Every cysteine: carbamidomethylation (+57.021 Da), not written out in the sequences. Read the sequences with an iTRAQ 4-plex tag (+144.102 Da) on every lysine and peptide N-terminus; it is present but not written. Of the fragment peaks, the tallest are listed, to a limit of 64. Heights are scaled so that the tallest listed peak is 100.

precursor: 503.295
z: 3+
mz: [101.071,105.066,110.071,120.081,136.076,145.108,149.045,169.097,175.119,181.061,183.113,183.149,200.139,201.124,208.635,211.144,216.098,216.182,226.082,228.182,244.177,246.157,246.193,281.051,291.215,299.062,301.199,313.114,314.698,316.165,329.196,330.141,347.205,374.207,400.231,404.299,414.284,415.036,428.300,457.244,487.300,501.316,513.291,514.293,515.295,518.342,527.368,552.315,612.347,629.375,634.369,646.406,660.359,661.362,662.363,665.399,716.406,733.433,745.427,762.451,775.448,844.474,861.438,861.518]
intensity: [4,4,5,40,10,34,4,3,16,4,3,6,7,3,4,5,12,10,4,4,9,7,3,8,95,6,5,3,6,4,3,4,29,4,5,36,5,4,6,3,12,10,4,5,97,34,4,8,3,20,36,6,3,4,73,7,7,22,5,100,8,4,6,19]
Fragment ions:
101.071  Q immonium
120.081  F immonium
145.108  cleaved tag
169.097  int PA
183.113  int LS-H2O
201.124  int LS
216.098  int SQ
246.157  b1
291.215  y1
316.165  int PAF
329.196  b2-H2O
330.141  int SQN
347.205  b2
404.299  y2
487.300  a4
501.316  y3-NH3
515.295  b4
518.342  y3
629.375  y4-NH3
634.369  a5
646.406  y4
662.363  b5
716.406  y5-NH3
733.433  y5
775.448  b6
844.474  b7-H2O
Peptide: TTPAFLSQNIK
Posterior probability: 99%
Modifications: only the fixed ones; Molecular formula: C63[13C]6H114N16[15N]2O19; Calculated mass: 1506.8650 Da; Bonds covered: 9 of 10; Source protein: Izumo sperm-egg fusion protein 4 (Izumo4, D3Z690); Neutral mass: 1506.863 Da; Order taken from the database: P3-A4

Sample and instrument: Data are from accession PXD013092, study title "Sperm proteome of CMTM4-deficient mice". Organism(s): Mus musculus. Conditions of this sample: material: sperm; itraq mix: Cmtm4 knockout and wild type. Protein cleavage by trypsin. Instrument | Q Exactive.